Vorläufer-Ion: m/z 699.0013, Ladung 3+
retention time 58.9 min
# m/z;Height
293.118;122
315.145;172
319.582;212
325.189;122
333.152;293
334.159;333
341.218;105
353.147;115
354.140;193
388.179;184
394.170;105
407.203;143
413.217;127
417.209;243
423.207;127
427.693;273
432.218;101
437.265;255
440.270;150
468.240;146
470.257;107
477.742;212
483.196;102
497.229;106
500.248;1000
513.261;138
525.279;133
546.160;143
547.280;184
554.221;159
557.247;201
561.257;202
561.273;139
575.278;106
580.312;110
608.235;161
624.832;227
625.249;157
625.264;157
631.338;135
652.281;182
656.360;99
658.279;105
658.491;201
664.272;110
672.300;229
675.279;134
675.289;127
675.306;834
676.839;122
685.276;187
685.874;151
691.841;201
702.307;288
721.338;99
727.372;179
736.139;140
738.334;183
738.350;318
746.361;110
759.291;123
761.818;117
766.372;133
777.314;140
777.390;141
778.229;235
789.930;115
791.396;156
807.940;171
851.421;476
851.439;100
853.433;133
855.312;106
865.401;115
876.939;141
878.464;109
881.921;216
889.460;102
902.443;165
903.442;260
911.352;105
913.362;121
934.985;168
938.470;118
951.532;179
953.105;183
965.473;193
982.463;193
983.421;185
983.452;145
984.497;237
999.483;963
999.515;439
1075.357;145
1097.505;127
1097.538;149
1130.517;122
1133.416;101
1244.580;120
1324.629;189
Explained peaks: 315.145 -> b3-18, 325.189 -> int. PNL, 333.152 -> b3, 341.218 -> int. ILN, 432.218 -> y3, 500.248 -> y8^2+, 557.247 -> y9-17^2+, 561.257 -> y4, 608.235 -> b5-17, 625.264 -> b5, 658.279 -> y5-17, 675.306 -> y5, 727.372 -> y12-17^2+, 738.350 -> b6, 791.396 -> y13-18^2+, 851.439 -> b7, 881.921 -> y14^2+, 902.443 -> y7, 965.473 -> b8, 982.463 -> y8-17, 999.483 -> y8, 1130.517 -> y9, 1244.580 -> y10
Proposed sequence: NAFYEILNMPNLNEEQR (prob. 0.99)
Mods: none
Mass error: -0.9 ppm
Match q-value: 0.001
Source protein: Immunoglobulin G-binding protein A (spa, P38507)
Position in protein: 164-180
Organism: Staphylococcus aureus
Measured neutral mass: 2093.982 Da
Peptide ends: one end was not made by the enzyme
Residues the ladder does not order: N1-F3, Y4-E5, N11-L12, E15-R17

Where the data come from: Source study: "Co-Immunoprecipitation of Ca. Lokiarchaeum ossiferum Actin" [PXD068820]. This sample is of Candidatus Lokiarchaeum ossiferum origin. Sample details: material: formaldehyde-crosslinked cell lysate; treatment: IgG beads (control); extract: immunoprecipitation, on-bead digest. The proteins had been digested by trypsin. Instrument: timsTOF HT.